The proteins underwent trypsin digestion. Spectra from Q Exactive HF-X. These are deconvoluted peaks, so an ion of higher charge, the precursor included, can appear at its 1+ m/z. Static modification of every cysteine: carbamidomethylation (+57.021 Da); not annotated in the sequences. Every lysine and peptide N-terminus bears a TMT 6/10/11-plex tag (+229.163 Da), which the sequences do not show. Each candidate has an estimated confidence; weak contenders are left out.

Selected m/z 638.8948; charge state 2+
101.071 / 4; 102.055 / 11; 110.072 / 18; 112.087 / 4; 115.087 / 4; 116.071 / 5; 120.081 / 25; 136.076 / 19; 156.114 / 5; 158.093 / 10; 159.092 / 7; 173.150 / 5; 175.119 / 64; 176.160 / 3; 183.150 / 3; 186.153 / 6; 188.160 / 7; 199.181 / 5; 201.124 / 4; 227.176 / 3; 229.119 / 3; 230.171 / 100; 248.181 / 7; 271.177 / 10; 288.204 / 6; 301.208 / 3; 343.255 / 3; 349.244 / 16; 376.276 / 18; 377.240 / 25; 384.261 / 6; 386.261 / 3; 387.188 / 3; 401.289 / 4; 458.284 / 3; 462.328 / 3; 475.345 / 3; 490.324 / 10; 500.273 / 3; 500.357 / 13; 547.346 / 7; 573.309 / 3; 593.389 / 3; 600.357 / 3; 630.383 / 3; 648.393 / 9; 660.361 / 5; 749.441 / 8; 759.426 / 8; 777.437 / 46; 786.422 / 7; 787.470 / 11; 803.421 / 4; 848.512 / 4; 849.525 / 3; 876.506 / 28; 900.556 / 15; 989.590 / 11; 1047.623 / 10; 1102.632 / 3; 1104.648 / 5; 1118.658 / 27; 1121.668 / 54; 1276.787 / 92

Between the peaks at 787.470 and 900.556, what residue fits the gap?
Delta = 113.086; match: leucine or isoleucine (L/I) (residue mass 113.084).

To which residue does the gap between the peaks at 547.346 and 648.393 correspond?
The peaks are 101.047 apart, matching threonine (T) with residue mass 101.048.

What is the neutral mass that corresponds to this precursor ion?
First m/z − 1.00728, then × 2: 1275.775 Da.

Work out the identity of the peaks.
175.12 is y1 +R, 288.20 is y2 +L, 401.29 is y3 +L, 500.36 is y4 +V, 787.47 is y7 +GTE, 900.56 is y8 +L, 377.24 is b1 +F, 490.32 is b2 +L, 547.35 is b3 +G, 648.39 is b4 +T, 777.44 is b5 +E, 876.51 is b6 +V, 989.59 is b7 +L, 158.09 is y1-NH3, 271.18 is y2-NH3, 384.26 is y3-NH3, 759.43 is b5-H2O, 349.24 is a1, 462.33 is a2, 749.44 is a5, 848.51 is a6, 630.38 is prec-NH3++, 1276.79 is prec, 199.18 is internal LL-CO, 201.12 is internal EV-CO, 227.18 is internal LL, 229.12 is internal EV, 387.19 is internal GTEV, 102.06 is Imm-E, 112.09 is Imm-R-NH3, 120.08 is Imm-F, 230.17 is intact tag

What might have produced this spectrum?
{"FLGTEVLLR": "very high, 99%"}

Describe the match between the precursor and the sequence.
The calculated m/z comes out at 638.8950, for an error of -0.2 ppm.

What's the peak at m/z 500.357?
The peak at m/z 500.357 is y4: the last 4 residues (VLLR), charge 1+.

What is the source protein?
RNA-binding protein 12B (RBM12B, Q8IXT5), residues 465 to 473.